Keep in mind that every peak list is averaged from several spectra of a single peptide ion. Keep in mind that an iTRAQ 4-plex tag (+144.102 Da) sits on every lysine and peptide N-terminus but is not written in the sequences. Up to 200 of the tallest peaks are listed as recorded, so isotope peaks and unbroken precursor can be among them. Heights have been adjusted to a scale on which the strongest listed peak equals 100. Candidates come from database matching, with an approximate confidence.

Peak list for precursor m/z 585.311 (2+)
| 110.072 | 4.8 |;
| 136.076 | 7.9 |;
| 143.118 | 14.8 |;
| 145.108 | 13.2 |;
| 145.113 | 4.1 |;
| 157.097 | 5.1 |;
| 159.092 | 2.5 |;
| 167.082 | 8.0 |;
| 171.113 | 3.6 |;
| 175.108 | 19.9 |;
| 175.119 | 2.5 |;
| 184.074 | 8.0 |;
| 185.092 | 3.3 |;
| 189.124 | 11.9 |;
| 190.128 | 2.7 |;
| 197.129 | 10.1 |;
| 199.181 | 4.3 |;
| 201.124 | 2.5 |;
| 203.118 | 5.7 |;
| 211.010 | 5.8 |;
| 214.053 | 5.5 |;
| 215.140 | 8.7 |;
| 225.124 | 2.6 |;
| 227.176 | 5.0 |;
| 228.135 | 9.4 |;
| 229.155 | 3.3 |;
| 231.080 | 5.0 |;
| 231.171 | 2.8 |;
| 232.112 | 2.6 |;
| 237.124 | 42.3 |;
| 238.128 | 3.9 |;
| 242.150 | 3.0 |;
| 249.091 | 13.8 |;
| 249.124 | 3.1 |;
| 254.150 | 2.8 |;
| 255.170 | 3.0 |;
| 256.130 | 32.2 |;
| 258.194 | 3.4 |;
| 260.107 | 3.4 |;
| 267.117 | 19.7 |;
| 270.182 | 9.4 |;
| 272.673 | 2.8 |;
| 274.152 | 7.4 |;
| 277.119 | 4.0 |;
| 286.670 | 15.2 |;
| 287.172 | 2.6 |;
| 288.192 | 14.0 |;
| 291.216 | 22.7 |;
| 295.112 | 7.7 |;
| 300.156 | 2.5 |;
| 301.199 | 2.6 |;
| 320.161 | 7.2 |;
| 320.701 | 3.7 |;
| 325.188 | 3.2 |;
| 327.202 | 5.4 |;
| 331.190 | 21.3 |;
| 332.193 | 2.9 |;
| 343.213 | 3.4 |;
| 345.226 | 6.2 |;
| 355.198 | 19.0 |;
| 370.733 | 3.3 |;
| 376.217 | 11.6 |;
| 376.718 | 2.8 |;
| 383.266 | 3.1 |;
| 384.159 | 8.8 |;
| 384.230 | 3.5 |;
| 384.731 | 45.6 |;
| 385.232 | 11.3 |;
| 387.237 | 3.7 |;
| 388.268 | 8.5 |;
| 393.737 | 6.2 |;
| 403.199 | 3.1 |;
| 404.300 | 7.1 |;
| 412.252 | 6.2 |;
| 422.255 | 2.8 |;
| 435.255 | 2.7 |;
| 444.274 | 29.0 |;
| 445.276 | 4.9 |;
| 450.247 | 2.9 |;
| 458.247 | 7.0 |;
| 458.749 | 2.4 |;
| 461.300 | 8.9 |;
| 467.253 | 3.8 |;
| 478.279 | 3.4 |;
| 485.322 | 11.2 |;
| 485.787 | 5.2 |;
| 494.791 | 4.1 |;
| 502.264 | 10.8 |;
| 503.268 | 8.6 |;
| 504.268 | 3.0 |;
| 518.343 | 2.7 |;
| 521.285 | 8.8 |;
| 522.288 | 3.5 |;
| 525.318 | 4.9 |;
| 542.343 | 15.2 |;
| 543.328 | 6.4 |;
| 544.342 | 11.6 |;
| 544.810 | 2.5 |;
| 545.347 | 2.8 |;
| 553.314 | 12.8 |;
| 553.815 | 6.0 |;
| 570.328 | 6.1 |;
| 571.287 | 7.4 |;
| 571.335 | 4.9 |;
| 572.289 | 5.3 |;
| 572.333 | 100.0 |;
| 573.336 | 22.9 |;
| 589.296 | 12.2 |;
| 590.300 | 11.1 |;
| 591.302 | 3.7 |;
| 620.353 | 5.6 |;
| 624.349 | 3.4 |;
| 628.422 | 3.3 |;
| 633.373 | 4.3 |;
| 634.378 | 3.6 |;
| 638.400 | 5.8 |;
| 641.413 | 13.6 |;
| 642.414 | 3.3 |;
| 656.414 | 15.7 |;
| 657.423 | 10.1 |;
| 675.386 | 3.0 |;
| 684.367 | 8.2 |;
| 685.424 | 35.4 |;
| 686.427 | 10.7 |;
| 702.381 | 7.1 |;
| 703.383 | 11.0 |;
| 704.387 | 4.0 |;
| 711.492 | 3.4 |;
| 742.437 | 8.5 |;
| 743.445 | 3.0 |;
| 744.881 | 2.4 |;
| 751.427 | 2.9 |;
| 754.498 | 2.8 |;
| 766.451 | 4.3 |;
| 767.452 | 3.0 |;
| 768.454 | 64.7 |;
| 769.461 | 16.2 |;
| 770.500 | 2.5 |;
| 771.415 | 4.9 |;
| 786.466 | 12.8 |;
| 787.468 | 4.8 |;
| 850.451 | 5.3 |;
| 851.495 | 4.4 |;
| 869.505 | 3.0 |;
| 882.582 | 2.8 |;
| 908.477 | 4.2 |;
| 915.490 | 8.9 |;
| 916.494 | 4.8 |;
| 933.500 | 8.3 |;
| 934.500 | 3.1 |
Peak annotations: 237.124 (y2 +FA) | 384.159 (y3 +M(+15.99)) | 331.190 (b1 +W) | 444.274 (b2 +L) | 572.333 (b3 +Q) | 685.424 (b4 +L) | 786.466 (b5 +T) | 933.500 (b6 +M(+15.99)) | 320.161 (y3-CH4SO) | 768.454 (b5-H2O) | 869.505 (b6-CH4SO) | 915.490 (b6-H2O) | 544.342 (a3) | 657.423 (a4) | 553.314 (precursor-CH4SO^2) | 159.092 (imm(W)) | 145.108 (whole tag) | 238.128 (y2 M+1) | 332.193 (b1 M+1) | 445.276 (b2 M+1) | 545.347 (a3 M+1) | 553.815 (precursor-CH4SO^2 M+1) | 573.336 (b3 M+1) | 686.427 (b4 M+1) | 769.461 (b5-H2O M+1) | 787.468 (b5 M+1) | 916.494 (b6-H2O M+1) | 934.500 (b6 M+1)
Best hit: WLQLTM(+15.99)FA [99%]
Mods: oxidation on M6
Formula: C53[13C]3H84N11[15N]O13S
Theoretical neutral mass: 1168.6073 Da
Share of listed intensity explained: 37%

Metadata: Organism(s): Plasmodium falciparum. How were the ions fragmented? By HCD.